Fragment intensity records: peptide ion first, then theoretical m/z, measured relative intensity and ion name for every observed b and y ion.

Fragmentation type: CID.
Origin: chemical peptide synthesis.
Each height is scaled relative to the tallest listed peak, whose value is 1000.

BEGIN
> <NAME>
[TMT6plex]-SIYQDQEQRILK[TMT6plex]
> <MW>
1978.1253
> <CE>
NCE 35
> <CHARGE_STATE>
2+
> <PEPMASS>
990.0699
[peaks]
| 317.2022 | 50 | (b1)
| 376.2757 | 130 | (y1)
| 430.2863 | 140 | (b2)
| 489.3598 | 90 | (y2)
| 572.3560 | 120 | (y7²⁺)
| 593.3496 | 90 | (b3)
| 602.4438 | 80 | (y3)
| 629.8694 | 80 | (y8²⁺)
| 689.3516 | 60 | (b9²⁺)
| 721.4082 | 170 | (b4)
| 745.8937 | 60 | (b10²⁺)
| 758.5450 | 70 | (y4)
| 802.4357 | 80 | (b11²⁺)
| 831.9725 | 70 | (y11²⁺)
| 836.4351 | 1000 | (b5)
| 886.6036 | 280 | (y5)
| 964.4937 | 80 | (b6)
| 1015.6461 | 70 | (y6)
| 1093.5364 | 270 | (b7)
| 1143.7047 | 590 | (y7)
| 1221.5948 | 30 | (b8)
| 1258.7317 | 130 | (y8)
| 1377.6960 | 60 | (b9)
| 1386.7903 | 90 | (y9)
| 1490.7800 | 90 | (b10)
| 1549.8535 | 90 | (y10)
| 1603.8641 | 140 | (b11)
| 1662.9376 | 60 | (y11)
END

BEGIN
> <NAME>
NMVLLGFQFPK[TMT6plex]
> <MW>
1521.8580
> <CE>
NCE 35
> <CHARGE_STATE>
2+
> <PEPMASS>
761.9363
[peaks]
| 246.0907 | 30 | (b2)
| 345.1591 | 180 | (b3)
| 376.2757 | 190 | (y1)
| 458.2432 | 130 | (b4)
| 473.3285 | 1000 | (y2)
| 533.3184 | 40 | (y7²⁺)
| 571.3272 | 200 | (b5)
| 589.8604 | 100 | (y8²⁺)
| 620.3969 | 600 | (y3)
| 628.3487 | 160 | (b6)
| 639.3946 | 150 | (y9²⁺)
| 704.9149 | 60 | (y10²⁺)
| 748.4555 | 430 | (y4)
| 775.4171 | 100 | (b7)
| 895.5239 | 220 | (y5)
| 903.4757 | 250 | (b8)
| 952.5453 | 620 | (y6)
| 1050.5441 | 470 | (b9)
| 1065.6294 | 190 | (y7)
| 1147.5969 | 40 | (b10)
| 1178.7135 | 110 | (y8)
| 1277.7819 | 10 | (y9)
END

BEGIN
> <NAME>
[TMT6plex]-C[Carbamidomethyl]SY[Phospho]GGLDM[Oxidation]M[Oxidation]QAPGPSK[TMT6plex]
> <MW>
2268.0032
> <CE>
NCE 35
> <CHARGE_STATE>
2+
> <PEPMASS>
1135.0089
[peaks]
| 376.2757 | 70 | (y1)
| 390.2009 | 30 | (b1)
| 463.3078 | 20 | (y2)
| 477.2329 | 10 | (b2)
| 560.3605 | 130 | (y3)
| 617.3820 | 80 | (y4)
| 714.4348 | 1000 | (y5)
| 720.2626 | 10 | (b3)
| 777.2840 | 30 | (b4)
| 785.4719 | 170 | (y6)
| 834.3055 | 30 | (b5)
| 896.8961 | 30 | (y14²⁺)
| 913.5305 | 40 | (y7)
| 947.3895 | 60 | (b6)
| 1060.5658 | 40 | (y8)
| 1062.4165 | 520 | (b7)
| 1207.6012 | 120 | (y9)
| 1209.4519 | 110 | (b8)
| 1322.6282 | 30 | (y10)
| 1356.4873 | 30 | (b9)
| 1484.5459 | 30 | (b10)
| 1492.7338 | 240 | (y12)
| 1549.7551 | 10 | (y13)
| 1555.5830 | 140 | (b11)
| 1709.6572 | 10 | (b13)
END

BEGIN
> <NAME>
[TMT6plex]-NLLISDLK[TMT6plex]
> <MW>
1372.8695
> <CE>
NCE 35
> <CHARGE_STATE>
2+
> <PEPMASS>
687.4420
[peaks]
| 344.2131 | 200 | (b1)
| 376.2757 | 160 | (y1)
| 457.2972 | 290 | (b2)
| 489.3598 | 1000 | (y2)
| 570.3813 | 730 | (b3)
| 604.3867 | 90 | (y3)
| 691.4188 | 70 | (y4)
| 770.4974 | 90 | (b5)
| 804.5028 | 450 | (y5)
| 885.5243 | 840 | (b6)
| 917.5869 | 310 | (y6)
| 998.6083 | 90 | (b7)
| 1030.6710 | 140 | (y7)
END

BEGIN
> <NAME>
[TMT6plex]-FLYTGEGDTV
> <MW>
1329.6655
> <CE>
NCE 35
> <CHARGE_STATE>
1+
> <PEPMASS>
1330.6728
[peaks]
| 377.2386 | 30 | (b1)
| 490.3227 | 140 | (b2)
| 653.3860 | 230 | (b3)
| 678.2941 | 10 | (y7)
| 754.4337 | 200 | (b4)
| 811.4551 | 90 | (b5)
| 841.3574 | 10 | (y8)
| 940.4977 | 380 | (b6)
| 954.4415 | 10 | (y9)
| 997.5192 | 100 | (b7)
| 1112.5461 | 1000 | (b8)
| 1213.5939 | 250 | (b9)
END